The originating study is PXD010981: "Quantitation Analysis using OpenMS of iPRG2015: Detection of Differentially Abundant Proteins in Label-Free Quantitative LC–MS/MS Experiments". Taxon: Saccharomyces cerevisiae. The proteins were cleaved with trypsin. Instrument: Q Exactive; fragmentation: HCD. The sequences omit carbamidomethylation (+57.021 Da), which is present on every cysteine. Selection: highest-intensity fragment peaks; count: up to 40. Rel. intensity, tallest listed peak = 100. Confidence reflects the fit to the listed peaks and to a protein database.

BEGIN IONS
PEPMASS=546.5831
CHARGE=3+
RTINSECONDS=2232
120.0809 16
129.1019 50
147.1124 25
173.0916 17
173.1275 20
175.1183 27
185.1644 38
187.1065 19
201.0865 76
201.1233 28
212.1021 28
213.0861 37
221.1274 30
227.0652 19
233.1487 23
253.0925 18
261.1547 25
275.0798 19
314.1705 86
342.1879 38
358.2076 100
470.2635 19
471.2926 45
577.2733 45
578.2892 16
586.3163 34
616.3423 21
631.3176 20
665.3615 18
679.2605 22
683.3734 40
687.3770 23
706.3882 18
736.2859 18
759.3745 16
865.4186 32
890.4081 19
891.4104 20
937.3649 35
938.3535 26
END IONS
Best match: EDSLDHGSNPDLPNK
Confidence: 0.90
Error: -3.3 ppm
Matched intensity: 40%
Bonds covered: 6 of 14
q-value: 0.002
From protein: Twinfilin-1 (TWF1, P53250)
Residues: 301-315
Precursor neutral mass: 1636.727 Da
Order not fixed by the main ion series: E1-N9
Ions assigned: y3 358.21, y1-H2O 129.10, y4 471.29, y6 683.37, y6²⁺ 342.19, b9-H2O 937.36, y5 586.32, b9-NH3 938.35, y2 261.15, y1 147.11, b6-H2O 679.26, b2-H2O 227.07, y6-H2O 665.36, b7-H2O 736.29